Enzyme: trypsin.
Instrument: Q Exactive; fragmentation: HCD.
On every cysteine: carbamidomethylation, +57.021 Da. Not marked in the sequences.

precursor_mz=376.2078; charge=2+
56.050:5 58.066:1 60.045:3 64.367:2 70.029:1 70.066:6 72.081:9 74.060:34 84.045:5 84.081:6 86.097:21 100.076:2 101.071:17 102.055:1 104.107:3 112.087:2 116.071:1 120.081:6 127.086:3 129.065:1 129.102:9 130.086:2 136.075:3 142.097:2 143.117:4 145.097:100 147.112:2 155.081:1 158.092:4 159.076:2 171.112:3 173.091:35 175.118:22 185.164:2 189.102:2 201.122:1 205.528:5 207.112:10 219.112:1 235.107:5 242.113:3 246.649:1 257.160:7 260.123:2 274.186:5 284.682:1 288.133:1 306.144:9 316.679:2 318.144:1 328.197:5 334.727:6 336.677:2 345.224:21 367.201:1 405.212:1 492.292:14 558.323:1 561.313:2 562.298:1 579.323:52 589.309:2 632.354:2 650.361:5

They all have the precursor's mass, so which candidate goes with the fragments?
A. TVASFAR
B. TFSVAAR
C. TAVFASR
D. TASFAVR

Answer: D, TASFAVR. Matches among the b and y ions: 3 for A, 2 for B, 4 for C and 9 for D.

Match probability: 99%
Fragment assignments: 60.05 [immonium S], 72.08 [immonium V], 74.06 [a1], 112.09 [immonium R-NH3], 120.08 [immonium F], 143.12 [internal AV-CO], 145.10 [a2], 155.08 [b2-H2O], 158.09 [y1-NH3], 159.08 [internal AS], 171.11 [internal AV], 173.09 [b2], 175.12 [y1], 207.11 [internal SF-CO], 219.11 [internal FA], 235.11 [internal SF], 242.11 [b3-H2O], 246.65 [y4 2+], 257.16 [y2-NH3], 260.12 [b3], 274.19 [y2], 288.13 [internal ASF-H2O], 306.14 [internal ASF], 316.68 [y6-H2O 2+], 328.20 [y3-NH3], 345.22 [y3], 367.20 [prec-H2O 2+], 405.21 [internal SFAV], 492.29 [y4], 561.31 [y5-H2O], 562.30 [y5-NH3], 579.32 [y5], 632.35 [y6-H2O], 650.36 [y6]